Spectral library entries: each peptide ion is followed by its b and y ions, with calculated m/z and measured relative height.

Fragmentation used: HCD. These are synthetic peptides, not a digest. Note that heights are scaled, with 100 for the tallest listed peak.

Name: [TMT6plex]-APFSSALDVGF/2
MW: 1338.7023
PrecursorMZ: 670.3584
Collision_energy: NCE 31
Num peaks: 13
166.086 9 y1
223.108 11 y2
301.207 7 b1
322.176 3 y3
398.260 1 b2
545.328 11 b3
632.361 15 b4
719.393 28 b5
790.430 68 b6
903.514 15 b7
1018.541 100 b8
1117.609 5 b9
1174.631 4 b10

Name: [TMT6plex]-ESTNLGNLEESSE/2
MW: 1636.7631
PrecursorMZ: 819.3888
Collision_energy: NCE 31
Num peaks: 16
148.060 25 y1
235.092 39 y2
322.124 18 y3
359.213 7 b1
446.245 5 b2
451.167 8 y4
547.292 9 b3
580.210 4 y5
661.335 54 b4
774.419 58 b5
831.441 41 b6
945.484 100 b7
1058.568 56 b8
1187.611 48 b9
1316.653 36 b10
1403.685 9 b11

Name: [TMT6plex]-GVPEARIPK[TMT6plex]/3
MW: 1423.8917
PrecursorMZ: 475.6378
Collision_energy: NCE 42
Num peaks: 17
237.168 19 y2 2+
287.192 42 b1
371.760 3 y4 2+
376.276 40 y1
386.260 100 b2
407.279 68 y5 2+
420.250 31 b6 2+
473.328 92 y2
476.793 2 b7 2+
483.313 3 b3
520.327 13 y7 2+
525.319 1 b8 2+
569.861 2 y8 2+
586.413 8 y3
612.355 30 b4
683.393 7 b5
1039.646 4 y7

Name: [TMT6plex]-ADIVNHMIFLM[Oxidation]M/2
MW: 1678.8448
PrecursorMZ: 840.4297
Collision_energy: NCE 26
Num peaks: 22
297.094 24 y2
301.207 1 b1
410.178 13 y3
416.234 6 b2
440.248 27 b6 2+
505.768 46 b7 2+
529.318 2 b3
557.246 16 y4
562.310 73 b8 2+
628.387 3 b4
635.844 100 b9 2+
670.330 7 y5
692.386 62 b10 2+
742.430 8 b5
765.904 68 b11 2+
801.371 3 y6
879.489 13 b6
938.430 2 y7
1010.529 16 b7
1123.613 24 b8
1270.682 8 b9
1383.766 6 b10

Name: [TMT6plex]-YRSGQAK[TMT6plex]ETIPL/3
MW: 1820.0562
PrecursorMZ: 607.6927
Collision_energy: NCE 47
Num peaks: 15
132.102 2 y1
229.155 100 y2
275.171 7 b2 2+
318.687 2 b3 2+
347.198 3 b4 2+
393.234 10 b1
411.227 3 b5 2+
446.746 3 b6 2+
549.335 5 b2
625.375 12 b7 2+
689.896 23 b8 2+
693.388 9 b4
740.420 7 b9 2+
821.447 5 b5
892.484 16 b6

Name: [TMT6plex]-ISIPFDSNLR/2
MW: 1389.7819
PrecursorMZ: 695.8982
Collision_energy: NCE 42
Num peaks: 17
175.119 63 y1
288.203 12 y2
343.254 50 b1
402.246 3 y3
430.286 97 b2
489.278 100 y4
543.370 51 b3
604.305 4 y5
640.423 1 b4
751.373 2 y6
787.492 3 b5
848.426 21 y7
902.518 7 b6
961.510 3 y8
989.551 2 b7
1048.542 12 y9
1103.593 2 b8

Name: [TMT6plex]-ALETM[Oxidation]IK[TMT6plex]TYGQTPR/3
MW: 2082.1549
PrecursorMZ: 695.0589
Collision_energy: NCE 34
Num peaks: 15
175.119 50 y1
272.172 50 y2
301.207 100 b1
414.291 75 b2
543.334 75 b3
558.299 25 y5
590.338 25 y8 2+
631.383 50 b7 2+
644.382 50 b4
646.880 25 y9 2+
681.907 25 b8 2+
721.363 50 y6
822.410 50 y7
855.979 25 b11 2+
955.029 25 b13 2+

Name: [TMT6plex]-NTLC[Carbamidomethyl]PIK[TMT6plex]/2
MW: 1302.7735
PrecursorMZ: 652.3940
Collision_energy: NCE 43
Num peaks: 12
344.213 59 b1
376.276 98 y1
445.261 76 b2
489.360 13 y2
558.345 47 b3
586.413 100 y3
718.376 44 b4
746.443 34 y4
815.428 2 b5
859.527 7 y5
928.512 5 b6
960.575 5 y6

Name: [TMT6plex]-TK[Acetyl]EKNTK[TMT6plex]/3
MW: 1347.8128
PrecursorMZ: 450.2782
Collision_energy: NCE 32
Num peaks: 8
239.165 1 y2 2+
376.276 100 y1
379.734 57 b4 2+
436.756 16 b5 2+
477.323 62 y2
591.366 62 y3
758.461 2 b4
848.504 1 y5

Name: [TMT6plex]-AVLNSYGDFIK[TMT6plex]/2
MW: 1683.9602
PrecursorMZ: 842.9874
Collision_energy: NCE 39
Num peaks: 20
301.207 100 b1
376.276 81 y1
400.276 89 b2
489.360 22 y2
513.360 45 b3
627.403 34 b4
636.428 58 y3
714.435 21 b5
751.455 8 y4
808.477 23 y5
877.498 8 b6
934.520 5 b7
971.540 13 y6
1049.547 37 b8
1058.572 15 y7
1172.615 15 y8
1196.615 14 b9
1285.699 14 y9
1309.699 7 b10
1384.767 6 y10

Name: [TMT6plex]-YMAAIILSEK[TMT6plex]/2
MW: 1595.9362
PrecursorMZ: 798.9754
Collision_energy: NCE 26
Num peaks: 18
376.276 100 y1
393.234 66 b1
505.318 31 y2
524.274 44 b2
592.350 61 y3
595.311 44 b3
666.348 59 b4
705.434 70 y4
779.432 88 b5
818.518 85 y5
892.516 72 b6
931.603 46 y6
1002.640 43 y7
1005.600 57 b7
1073.677 47 y8
1092.632 23 b8
1204.717 64 y9
1221.675 27 b9

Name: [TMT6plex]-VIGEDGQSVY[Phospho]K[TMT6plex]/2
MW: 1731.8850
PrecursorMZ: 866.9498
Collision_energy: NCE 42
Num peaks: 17
329.239 100 b1
376.276 35 y1
442.323 33 b2
499.344 12 b3
619.305 22 y2
628.387 13 b4
718.374 7 y3
743.414 25 b5
800.435 5 b6
805.406 11 y4
928.494 8 b7
990.486 8 y6
1015.526 7 b8
1105.513 2 y7
1114.594 3 b9
1291.577 1 y9
1404.661 1 y10

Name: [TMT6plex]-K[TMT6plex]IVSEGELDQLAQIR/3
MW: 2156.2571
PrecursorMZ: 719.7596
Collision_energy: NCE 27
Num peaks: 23
175.119 13 y1
288.203 4 y2
294.218 6 b1 2+
350.760 13 b2 2+
400.294 37 b3 2+
416.262 5 y3
443.810 11 b4 2+
487.299 13 y4
508.331 28 b5 2+
536.842 7 b6 2+
600.383 8 y5
601.363 34 b7 2+
657.905 22 b8 2+
715.419 100 b9 2+
728.441 37 y6
779.448 22 b10 2+
835.990 13 b11 2+
843.468 12 y7
871.509 12 b12 2+
935.538 6 b13 2+
956.552 6 y8
1142.616 4 y10
1358.691 5 y12

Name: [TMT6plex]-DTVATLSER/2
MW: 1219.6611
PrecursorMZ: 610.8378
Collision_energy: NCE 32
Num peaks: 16
175.119 88 y1
304.162 6 y2
345.197 51 b1
391.194 9 y3
446.245 28 b2
504.278 8 y4
545.313 46 b3
605.325 17 y5
616.350 75 b4
676.362 31 y6
717.398 95 b5
775.431 28 y7
830.482 46 b6
876.479 100 y8
917.514 43 b7
1046.557 47 b8